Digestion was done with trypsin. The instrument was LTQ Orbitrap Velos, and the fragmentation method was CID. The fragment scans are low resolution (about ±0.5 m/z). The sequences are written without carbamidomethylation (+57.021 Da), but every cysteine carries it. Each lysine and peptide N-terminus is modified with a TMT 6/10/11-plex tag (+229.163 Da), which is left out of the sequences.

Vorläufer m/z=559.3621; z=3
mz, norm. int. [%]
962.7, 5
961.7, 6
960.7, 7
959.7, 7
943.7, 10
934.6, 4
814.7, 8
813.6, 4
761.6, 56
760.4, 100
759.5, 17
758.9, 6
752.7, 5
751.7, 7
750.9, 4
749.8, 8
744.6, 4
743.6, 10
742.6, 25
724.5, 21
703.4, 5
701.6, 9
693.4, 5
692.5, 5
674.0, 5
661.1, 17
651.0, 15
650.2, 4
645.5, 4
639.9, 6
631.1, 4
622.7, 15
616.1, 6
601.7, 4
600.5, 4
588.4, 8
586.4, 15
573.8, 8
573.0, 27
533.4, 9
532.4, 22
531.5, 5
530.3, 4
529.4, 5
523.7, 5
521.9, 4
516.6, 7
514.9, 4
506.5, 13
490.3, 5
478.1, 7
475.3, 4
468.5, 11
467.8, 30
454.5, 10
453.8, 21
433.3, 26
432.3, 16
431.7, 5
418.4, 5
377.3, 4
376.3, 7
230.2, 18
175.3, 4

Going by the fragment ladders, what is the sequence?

The precursor ion (m/z 559.3621, charge 3+) has a neutral mass of 1675.064 Da.

y series | from C-terminus | start H2O + H+ (19.018):
y1 376.3: +357.3 = K(+229.16)
y2 433.3: +57.0 = G
y3 532.4: +99.1 = V
y4 645.5: +113.1 = L/I
y5 742.6: +97.1 = P
y6 813.6: +71.0 = A
From the end of the y ladder to the whole peptide (MH+): 862.5 = a stretch of undetermined residues

b ions, from the N-terminus, starting at a proton (1.007):
b2 506.5: +505.5 = a gap that could be E + F, or E + M(+15.99), or L/I + Y, after taking off the terminal +229.16
b4 934.6: +428.1 = a gap that could be A + K(+229.16)

b 506.5 plus y 813.6 differs from the neutral mass plus two protons by 357.0 = K(+229.16)

These singly charged ions give only part of the sequence: {505.5}KAPLVGK. Read L as L or I.

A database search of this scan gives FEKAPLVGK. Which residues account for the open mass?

[TMT6plex]-FE accounts for the 505.5 gap (calc. 505.274).
Calculated mass 1675.064 Da; observed 1675.064 Da.

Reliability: very strong, 99%
Fragment assignments:
376.3 y1
433.3 y2
532.4 y3
645.5 y4
742.6 y5
813.6 y6
586.4 y7 2+
506.5 b2
432.3 b3 2+
934.6 b4
467.8 b4 2+
516.6 b5 2+
573.0 b6 2+
622.7 b7 2+
533.4 y3 iso1
743.6 y5 iso1